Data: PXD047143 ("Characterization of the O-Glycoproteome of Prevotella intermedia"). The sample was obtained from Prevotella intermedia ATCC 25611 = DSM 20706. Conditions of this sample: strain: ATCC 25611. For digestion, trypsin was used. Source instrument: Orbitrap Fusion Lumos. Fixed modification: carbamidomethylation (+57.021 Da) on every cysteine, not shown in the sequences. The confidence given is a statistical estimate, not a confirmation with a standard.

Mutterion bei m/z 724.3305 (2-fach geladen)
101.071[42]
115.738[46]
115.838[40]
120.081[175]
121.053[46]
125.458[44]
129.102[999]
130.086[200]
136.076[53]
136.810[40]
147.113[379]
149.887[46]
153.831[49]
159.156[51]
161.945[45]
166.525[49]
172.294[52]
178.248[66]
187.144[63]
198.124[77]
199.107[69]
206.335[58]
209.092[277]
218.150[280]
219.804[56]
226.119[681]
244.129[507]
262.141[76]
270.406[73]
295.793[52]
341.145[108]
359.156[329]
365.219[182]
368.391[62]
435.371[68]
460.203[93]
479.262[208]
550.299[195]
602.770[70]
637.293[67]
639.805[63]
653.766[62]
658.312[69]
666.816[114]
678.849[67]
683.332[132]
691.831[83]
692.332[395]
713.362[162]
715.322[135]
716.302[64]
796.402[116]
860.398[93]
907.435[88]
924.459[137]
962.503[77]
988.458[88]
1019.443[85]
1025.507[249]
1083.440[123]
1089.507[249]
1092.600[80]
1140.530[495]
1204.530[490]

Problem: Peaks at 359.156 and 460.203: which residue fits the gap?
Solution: Between the peaks lies a gap of 101.047, matching threonine (T), for which the residue mass is 101.048.

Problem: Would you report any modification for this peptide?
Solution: Yes (deamidation on N3 and oxidation on M6).

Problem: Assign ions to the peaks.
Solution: y1 +K 147.113 | y2 +A 218.150 | y3 +F 365.219 | y4 +N 479.262 | y5 +A 550.299 | y6 +Y 713.362 | y7 +M[+15.9949] 860.398 | y8 +Q 988.458 | y9 +T 1089.507 | y10 +N[+0.9840] 1204.530 | y10++ 602.770 | y11++ +K 666.816 | b2 +DK 244.129 | b3 +N[+0.9840] 359.156 | b4 +T 460.203 | b9 1083.440 | y1-H2O 129.102 | y1-NH3 130.086 | y7-CH4SO 796.402 | y8-CH4SO 924.459 | y9-CH4SO 1025.507 | y10-CH4SO 1140.530 | b2-H2O 226.119 | b3-H2O 341.145 | b9-CH4SO 1019.443 | parent-CH4SO++ 692.332 | parent-H2O++ 715.322 | imm. Q 101.071 | imm. F 120.081 | imm. Y 136.076

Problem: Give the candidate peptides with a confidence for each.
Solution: DKN[+0.9840]TQM[+15.9949]YANFAK (high)

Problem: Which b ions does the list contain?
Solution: b2, b3, b4 and b9.

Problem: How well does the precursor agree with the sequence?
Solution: The calculated m/z equals 724.3297; accordingly, the error equals +1.0 ppm.